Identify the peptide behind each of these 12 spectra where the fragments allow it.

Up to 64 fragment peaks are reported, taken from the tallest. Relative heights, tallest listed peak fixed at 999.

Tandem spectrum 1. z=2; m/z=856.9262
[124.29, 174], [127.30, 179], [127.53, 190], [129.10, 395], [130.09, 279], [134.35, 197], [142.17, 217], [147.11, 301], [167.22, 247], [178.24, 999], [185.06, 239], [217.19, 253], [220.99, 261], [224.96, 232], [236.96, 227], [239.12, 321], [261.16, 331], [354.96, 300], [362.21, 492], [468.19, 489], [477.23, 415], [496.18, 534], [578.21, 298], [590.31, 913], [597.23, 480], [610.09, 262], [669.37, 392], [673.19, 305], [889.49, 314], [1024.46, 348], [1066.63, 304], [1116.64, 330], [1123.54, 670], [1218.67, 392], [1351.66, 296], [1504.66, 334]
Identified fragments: 147.11 is y1 +K; 261.16 is y2 +N; 362.21 is y3 +T; 477.23 is y4 +D; 590.31 is y5 +L; 889.49 is y8 +SLV; 1116.64 is y10 +VQ; 496.18 is b4; 597.23 is b5 +T; 1024.46 is b9; 1123.54 is b10 +V; 1351.66 is b12 +LD; 129.10 is y1-H2O; 130.09 is y1-NH3; 669.37 is y12-NH3++; 468.19 is a4; 239.12 is internal HT
Sequences that fit: {"NN[+0.9840]EHTVQSLVLDTNK": "possible, 55%", "N[+0.9840]NEHTVQSLVLDTNK": "possible, 40%"}
These differ only in where the modification sits.

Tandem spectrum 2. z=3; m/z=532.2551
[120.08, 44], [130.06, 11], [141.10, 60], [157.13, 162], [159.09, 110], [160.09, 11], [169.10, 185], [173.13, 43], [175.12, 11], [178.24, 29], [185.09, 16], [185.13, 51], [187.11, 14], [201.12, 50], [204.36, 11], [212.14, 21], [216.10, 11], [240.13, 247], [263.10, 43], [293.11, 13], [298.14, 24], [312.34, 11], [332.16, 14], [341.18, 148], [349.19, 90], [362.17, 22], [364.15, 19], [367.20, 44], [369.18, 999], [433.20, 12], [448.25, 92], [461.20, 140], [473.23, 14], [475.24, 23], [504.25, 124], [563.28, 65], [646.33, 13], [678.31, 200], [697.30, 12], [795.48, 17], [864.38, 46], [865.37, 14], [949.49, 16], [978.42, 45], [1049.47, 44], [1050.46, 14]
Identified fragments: 175.12 is y1 +R; 349.19 is y3 +SS; 448.25 is y4 +V; 563.28 is y5 +D; 678.31 is y6 +N[+0.9840]; 864.38 is y7 +W; 978.42 is y8 +N; 1049.47 is y9 +A; 185.13 is b2 +AI; 332.16 is y3-NH3; 697.30 is y12-NH3++; 157.13 is a2; 362.17 is internal FDV; 120.08 is imm. F; 159.09 is imm. W; 160.09 is imm. W 13C
Sequences that fit: {"AIFDVANWN[+0.9840]DVSSR": "confident, 99%"}
Modifications: deamidation on N9; Error: +0.7 ppm; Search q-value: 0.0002

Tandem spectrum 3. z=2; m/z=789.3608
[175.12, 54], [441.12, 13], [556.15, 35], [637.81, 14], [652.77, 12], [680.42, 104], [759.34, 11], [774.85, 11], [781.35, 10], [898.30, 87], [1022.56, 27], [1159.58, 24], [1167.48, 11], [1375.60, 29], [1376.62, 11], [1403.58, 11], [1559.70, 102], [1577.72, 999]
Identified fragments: 175.12 is y1 +R; 680.42 is y6; 1022.56 is y9 +VQD; 441.12 is b4; 556.15 is b5 +D; 898.30 is b8 +VQD; 1167.48 is b11 +GLV; 652.77 is b12++ +H; 1403.58 is b13 +V; 1375.60 is a13; 1577.72 is precursor
Sequences that fit: {"SSEDDVQDGLVHVR plus a sodium ion in place of a proton (+21.982 Da), site not determined": "possible, 40%"}

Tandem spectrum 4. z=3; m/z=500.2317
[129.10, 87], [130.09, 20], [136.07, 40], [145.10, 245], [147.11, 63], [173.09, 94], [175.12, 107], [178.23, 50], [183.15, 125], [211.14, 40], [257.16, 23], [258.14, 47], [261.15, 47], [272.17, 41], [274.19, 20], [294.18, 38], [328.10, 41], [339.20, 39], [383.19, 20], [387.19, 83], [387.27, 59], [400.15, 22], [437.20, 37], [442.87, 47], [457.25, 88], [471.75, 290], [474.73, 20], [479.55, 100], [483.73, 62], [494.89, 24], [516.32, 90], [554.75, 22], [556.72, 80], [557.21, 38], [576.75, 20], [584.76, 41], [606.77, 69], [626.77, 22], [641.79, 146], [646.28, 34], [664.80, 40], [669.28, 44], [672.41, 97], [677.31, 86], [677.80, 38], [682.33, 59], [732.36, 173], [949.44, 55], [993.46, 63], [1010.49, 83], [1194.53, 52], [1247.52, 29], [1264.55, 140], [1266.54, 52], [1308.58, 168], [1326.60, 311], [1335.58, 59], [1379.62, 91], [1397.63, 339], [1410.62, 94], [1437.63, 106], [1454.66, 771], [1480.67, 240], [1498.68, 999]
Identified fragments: 175.12 is y1 +R; 274.19 is y2 +V; 387.27 is y3 +I; 516.32 is y4 +E; 672.41 is y6 +GV; 606.77 is y11++; 1326.60 is y12 +N; 1397.63 is y13 +A; 173.09 is b2 +TA; 257.16 is y2-NH3; 554.75 is y10-NH3++; 1194.53 is y11-H2O; 1308.58 is y12-H2O; 1379.62 is y13-H2O; 145.10 is a2; 1498.68 is precursor; 387.19 is internal TGVE
Sequences that fit: {"TANSDQATGVEIVR and a calcium ion in place of two protons (+37.947 Da), position not fixed by the fragments": "probable, 90%"}

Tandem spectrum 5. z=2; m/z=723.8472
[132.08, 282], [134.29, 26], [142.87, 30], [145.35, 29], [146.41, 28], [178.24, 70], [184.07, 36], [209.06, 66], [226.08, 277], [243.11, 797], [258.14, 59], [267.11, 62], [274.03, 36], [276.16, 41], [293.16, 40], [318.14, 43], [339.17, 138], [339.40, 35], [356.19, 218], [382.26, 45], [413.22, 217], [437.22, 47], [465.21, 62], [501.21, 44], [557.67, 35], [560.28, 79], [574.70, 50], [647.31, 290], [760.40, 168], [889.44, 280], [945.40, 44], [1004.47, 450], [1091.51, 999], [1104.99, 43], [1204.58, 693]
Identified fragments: 276.16 is y2 +EK; 413.22 is y3 +H; 560.28 is y4 +F; 647.31 is y5 +S; 760.40 is y6 +I; 889.44 is y7 +E; 1004.47 is y8 +N[+0.9840]; 1091.51 is y9 +S; 1204.58 is y10 +L; 243.11 is b2 +NQ; 356.19 is b3 +L; 258.14 is y2-H2O; 226.08 is b2-NH3; 339.17 is b3-NH3; 267.11 is internal HE; 501.21 is internal SFHE
Sequences that fit: {"NQLSN[+0.9840]EISFHEK": "confident, 99%"}
Modifications: deamidation on N5; Error: +0.8 ppm; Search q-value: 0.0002

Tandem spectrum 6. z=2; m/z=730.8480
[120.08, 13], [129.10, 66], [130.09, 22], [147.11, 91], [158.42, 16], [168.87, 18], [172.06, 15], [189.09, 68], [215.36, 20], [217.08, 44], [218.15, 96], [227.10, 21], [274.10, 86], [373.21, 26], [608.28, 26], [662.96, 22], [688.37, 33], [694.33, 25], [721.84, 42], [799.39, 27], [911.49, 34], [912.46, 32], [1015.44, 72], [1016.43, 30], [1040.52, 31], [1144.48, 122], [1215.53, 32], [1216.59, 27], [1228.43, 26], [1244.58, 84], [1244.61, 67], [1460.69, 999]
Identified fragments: 147.11 is y1 +K; 218.15 is y2 +A; 911.49 is y8; 1040.52 is y9 +E; 1244.61 is y11 +GF; 217.08 is b2 +SE; 274.10 is b3 +G; 1015.44 is b9; 1144.48 is b10 +E; 129.10 is y1-H2O; 130.09 is y1-NH3; 694.33 is y6-NH3; 189.09 is a2; 721.84 is precursor-H2O++; 1460.69 is precursor; 120.08 is imm. F
Sequences that fit: {"SEGFEISKDEVAK, carrying a sodium ion in place of a proton (+21.982 Da) at an undetermined site": "probable, 90%"}

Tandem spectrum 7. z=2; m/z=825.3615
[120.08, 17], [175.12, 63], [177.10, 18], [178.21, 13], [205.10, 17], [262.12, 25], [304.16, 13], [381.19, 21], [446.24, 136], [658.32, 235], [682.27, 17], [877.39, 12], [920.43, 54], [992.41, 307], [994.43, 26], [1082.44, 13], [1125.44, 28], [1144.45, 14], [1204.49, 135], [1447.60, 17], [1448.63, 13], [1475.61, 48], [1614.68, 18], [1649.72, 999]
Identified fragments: 175.12 is y1 +R; 304.16 is y2 +E; 446.24 is y4 +AA; 658.32 is y6 +PD; 205.10 is b2 +GF; 262.12 is b3 +G; 877.39 is b8; 992.41 is b9 +D; 1204.49 is b11 +PD; 1475.61 is b14 +AAE; 1125.44 is y10-NH3; 177.10 is a2; 1649.72 is precursor; 120.08 is imm. F
Sequences that fit: {"GFGFVAFEDPDAAER with a sodium ion in place of a proton (+21.982 Da) (unlocalised)": "probable, 90%"}

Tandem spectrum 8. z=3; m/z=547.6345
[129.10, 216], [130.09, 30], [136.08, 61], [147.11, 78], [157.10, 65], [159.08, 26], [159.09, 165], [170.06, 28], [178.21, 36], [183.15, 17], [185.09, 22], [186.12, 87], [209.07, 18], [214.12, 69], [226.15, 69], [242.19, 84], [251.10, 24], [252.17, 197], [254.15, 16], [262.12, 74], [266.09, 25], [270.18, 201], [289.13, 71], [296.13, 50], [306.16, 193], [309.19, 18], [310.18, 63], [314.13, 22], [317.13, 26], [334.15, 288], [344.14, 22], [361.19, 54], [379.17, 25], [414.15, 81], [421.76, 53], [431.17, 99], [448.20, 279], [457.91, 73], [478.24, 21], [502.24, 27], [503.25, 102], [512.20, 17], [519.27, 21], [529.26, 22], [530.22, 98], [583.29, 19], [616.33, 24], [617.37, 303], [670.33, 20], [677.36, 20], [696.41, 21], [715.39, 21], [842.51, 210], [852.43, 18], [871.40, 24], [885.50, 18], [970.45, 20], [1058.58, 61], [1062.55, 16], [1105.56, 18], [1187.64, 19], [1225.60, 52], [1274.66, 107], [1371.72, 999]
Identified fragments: 147.11 is y1 +K; 310.18 is y2 +Y; 617.37 is y5 +PPL; 309.19 is y5++; 842.51 is y7 +PK; 421.76 is y7++; 1058.58 is y9 +SE; 1187.64 is y10 +E; 1274.66 is y11 +S; 1371.72 is y12 +P; 457.91 is y12+++; 157.10 is b1 +[+27.9949]-K; 270.18 is b2 +L; 670.33 is b6; 130.09 is y1-NH3; 677.36 is y12-H2O++; 252.17 is b2-H2O; 129.10 is a1; 242.19 is a2; 185.09 is internal PS; 226.15 is internal PK; 296.13 is internal PSE-H2O; 314.13 is internal PSE; 696.41 is internal PKPPLY; 136.08 is imm. Y
Sequences that fit: {"[+27.9949]-KLPSESEPKPPLYK": "probable, 85%"}
Modifications: formylation on the N-terminus; Error: -0.3 ppm; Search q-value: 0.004

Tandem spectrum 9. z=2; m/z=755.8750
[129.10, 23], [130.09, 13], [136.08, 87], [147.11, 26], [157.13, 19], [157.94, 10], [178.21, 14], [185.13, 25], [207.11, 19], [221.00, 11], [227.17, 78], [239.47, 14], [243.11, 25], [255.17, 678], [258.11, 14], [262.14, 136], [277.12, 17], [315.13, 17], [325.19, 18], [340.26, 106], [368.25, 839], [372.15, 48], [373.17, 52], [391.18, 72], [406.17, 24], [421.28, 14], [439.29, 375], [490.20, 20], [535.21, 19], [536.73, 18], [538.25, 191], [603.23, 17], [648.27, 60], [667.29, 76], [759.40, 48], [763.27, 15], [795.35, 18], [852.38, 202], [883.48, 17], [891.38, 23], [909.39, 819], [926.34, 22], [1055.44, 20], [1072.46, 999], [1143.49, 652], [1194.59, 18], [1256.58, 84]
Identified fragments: 147.11 is y1 +K; 262.14 is y2 +D; 391.18 is y3 +E; 538.25 is y4 +F; 667.29 is y5 +E; 795.35 is y6 +Q; 852.38 is y7 +G; 909.39 is y8 +G; 1072.46 is y9 +Y; 536.73 is y9++; 1143.49 is y10 +A; 1256.58 is y11 +L; 255.17 is b2 +[+27.9949]-LL; 368.25 is b3 +L; 439.29 is b4 +A; 129.10 is y1-H2O; 130.09 is y1-NH3; 373.17 is y3-H2O; 891.38 is y8-H2O; 1055.44 is y9-NH3; 421.28 is b4-H2O; 227.17 is a2; 340.26 is a3; 157.13 is internal LA-CO; 185.13 is internal LA; 243.11 is internal GGQ; 258.11 is internal QE; 277.12 is internal EF; 315.13 is internal GQE; 372.15 is internal GGQE; 136.08 is imm. Y
Sequences that fit: {"[+27.9949]-LLLAYGGQEFEDK": "probable, 90%"}
Modifications: formylation on the N-terminus; Error: +0.2 ppm; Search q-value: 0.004

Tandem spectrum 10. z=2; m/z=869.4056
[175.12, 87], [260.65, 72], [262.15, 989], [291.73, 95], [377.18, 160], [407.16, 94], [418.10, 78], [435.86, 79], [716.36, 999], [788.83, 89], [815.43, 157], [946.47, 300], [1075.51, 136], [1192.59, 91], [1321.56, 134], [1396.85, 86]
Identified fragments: 175.12 is y1 +R; 262.15 is y2 +S; 377.18 is y3 +N[+0.9840]; 716.36 is y6 +PLE; 815.43 is y7 +V; 946.47 is y8 +M; 1075.51 is y9 +E; 1321.56 is y11 +DM
Sequences that fit: {"LTTTDMEMVPLEN[+0.9840]SR": "confident, 99%"}
Modifications: deamidation on N13; Error: +0.3 ppm; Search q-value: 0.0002

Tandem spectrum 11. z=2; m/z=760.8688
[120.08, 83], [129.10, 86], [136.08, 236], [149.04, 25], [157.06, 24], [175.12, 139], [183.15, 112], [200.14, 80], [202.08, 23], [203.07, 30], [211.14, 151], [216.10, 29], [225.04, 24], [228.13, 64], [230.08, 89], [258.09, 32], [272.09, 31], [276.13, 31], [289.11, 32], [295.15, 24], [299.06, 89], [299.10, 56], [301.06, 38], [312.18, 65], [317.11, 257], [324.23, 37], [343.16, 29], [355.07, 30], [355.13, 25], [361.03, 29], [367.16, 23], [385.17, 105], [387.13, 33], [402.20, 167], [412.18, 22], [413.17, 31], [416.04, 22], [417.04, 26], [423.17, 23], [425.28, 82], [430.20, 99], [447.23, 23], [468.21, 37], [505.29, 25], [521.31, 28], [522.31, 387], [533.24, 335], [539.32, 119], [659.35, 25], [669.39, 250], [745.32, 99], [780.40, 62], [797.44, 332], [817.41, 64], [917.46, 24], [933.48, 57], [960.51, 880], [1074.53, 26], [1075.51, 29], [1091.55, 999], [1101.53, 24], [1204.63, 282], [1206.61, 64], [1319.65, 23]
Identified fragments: 175.12 is y1 +R; 312.18 is y2 +H; 522.31 is y4 +PL; 669.39 is y5 +F; 797.44 is y6 +Q; 960.51 is y7 +Y; 1091.55 is y8 +M; 1204.63 is y9 +I; 1319.65 is y10 +N[+0.9840]; 202.08 is b2 +SN; 317.11 is b3 +N[+0.9840]; 430.20 is b4 +I; 295.15 is y2-NH3; 505.29 is y4-NH3; 1074.53 is y8-NH3; 299.10 is b3-H2O; 412.18 is b4-H2O; 413.17 is b4-NH3; 289.11 is a3; 402.20 is a4; 183.15 is internal PL-CO; 211.14 is internal PL; 230.08 is internal NN[+0.9840]; 276.13 is internal QF; 343.16 is internal NN[+0.9840]I; 423.17 is internal MYQ; 120.08 is imm. F; 136.08 is imm. Y
Sequences that fit: {"SNN[+0.9840]IMYQFPLHR": "likely, 65%", "SN[+0.9840]NIMYQFPLHR": "unlikely, 35%"}
These differ only in where the modification sits.

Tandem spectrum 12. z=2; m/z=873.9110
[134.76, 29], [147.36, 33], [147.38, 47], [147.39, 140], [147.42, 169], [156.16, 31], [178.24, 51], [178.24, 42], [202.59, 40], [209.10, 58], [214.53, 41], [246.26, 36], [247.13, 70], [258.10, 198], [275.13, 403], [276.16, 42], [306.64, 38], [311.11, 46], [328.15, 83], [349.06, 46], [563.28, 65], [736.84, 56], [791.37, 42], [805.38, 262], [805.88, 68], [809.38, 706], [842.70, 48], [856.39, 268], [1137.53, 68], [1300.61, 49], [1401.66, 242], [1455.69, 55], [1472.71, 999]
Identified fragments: 276.16 is y2 +EK; 1137.53 is y10; 1300.61 is y11 +Y; 1401.66 is y12 +T; 1472.71 is y13 +A; 736.84 is y13++; 805.38 is y14++ +H; 275.13 is b2 +HH; 1455.69 is y13-NH3; 328.15 is b3-H2O; 247.13 is a2; 209.10 is internal HA
Sequences that fit: {"HHATYINNLNAAEEK with a sodium ion in place of a proton (+21.982 Da) (unlocalised)": "possible, 40%"}

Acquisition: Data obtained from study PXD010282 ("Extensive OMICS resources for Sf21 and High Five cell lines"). Species in the dataset: Spodoptera frugiperda and Trichoplusia ni. Digestion of the proteins employed trypsin. The peak lists were processed by MaxQuant, which moves fragments of known charge to their 1+ m/z.